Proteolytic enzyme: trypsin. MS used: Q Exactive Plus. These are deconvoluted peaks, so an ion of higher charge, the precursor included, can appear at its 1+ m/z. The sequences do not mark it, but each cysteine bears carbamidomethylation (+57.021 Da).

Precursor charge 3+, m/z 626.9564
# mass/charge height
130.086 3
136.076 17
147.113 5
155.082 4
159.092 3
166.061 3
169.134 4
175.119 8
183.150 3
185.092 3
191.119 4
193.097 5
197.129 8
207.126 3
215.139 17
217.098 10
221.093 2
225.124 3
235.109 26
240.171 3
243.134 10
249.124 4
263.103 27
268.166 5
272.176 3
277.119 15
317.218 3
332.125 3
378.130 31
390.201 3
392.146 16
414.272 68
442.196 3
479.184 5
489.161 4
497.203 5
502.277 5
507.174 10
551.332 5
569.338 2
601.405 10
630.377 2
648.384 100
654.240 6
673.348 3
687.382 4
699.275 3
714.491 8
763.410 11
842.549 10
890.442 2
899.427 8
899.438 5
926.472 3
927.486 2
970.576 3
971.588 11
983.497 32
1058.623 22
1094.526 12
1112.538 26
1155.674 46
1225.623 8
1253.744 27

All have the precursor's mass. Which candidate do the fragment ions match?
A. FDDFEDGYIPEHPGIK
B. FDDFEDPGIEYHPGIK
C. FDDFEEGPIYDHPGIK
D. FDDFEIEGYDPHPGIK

Answer: D, FDDFEIEGYDPHPGIK. b and y ions matched: 8 for A, 8 for B, 8 for C and 13 for D.

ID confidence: very strong
Fragment ions: 648.38 -> y_6; 414.27 -> y_4; 983.50 -> y_9; 378.13 -> b_3; 263.10 -> b_2; 235.11 -> a_2; 1112.54 -> y_10; 215.14 -> internal EI-CO; 136.08 -> Imm-Y; 392.15 -> internal DFE; 277.12 -> internal FE; 1094.53 -> y_10-H2O; 763.41 -> y_7; 507.17 -> internal DDFE; 243.13 -> internal EI; 1225.62 -> y_11; 654.24 -> b_5; 147.11 -> y_1; 551.33 -> y_5; 502.28 -> internal PHPGI; 193.10 -> internal GY-CO; 268.17 -> internal PGI; 155.08 -> internal PG; 249.12 -> internal FE-CO; 926.47 -> y_8; 317.22 -> y_3; 225.12 -> internal EI-H2O; 390.20 -> internal FEI; 130.09 -> y_1-NH3; 221.09 -> internal GY; 927.49 -> y_8 13C